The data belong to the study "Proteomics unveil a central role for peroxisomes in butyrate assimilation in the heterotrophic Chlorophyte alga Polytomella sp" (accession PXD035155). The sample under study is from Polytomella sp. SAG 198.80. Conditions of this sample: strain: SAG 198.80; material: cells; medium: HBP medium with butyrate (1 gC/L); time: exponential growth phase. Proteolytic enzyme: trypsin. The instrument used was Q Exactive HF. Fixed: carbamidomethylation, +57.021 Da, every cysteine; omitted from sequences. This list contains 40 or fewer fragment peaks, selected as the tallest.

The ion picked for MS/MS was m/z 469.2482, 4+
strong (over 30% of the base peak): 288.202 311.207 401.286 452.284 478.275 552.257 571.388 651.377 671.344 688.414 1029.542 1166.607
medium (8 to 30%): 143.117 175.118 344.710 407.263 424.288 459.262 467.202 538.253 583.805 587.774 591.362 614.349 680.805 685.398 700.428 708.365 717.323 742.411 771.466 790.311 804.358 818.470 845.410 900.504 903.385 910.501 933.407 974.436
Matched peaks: 143.117 (a2), 175.118 (y1), 288.202 (y2), 401.286 (y3), 552.257 (b10(2+)), 571.388 (y5), 583.805 (y10(2+)), 587.774 (b11(2+)), 680.805 (b13(2+)), 700.428 (y6), 708.365 (b7), 771.466 (y7), 845.410 (b8), 900.504 (y8), 1029.542 (y9), 1166.607 (y10)
Top candidate: GLDTAIHHEEAEGLLLR
P(correct): 99%
Other candidates: nothing close
PTMs: none
Intensity explained: 44%
Protein: PB1 domain-containing protein (PPAR00522_LOCUS13407, A0A7S0V5M7)
Protein positions: 350-366
Precursor neutral mass: 1872.964 Da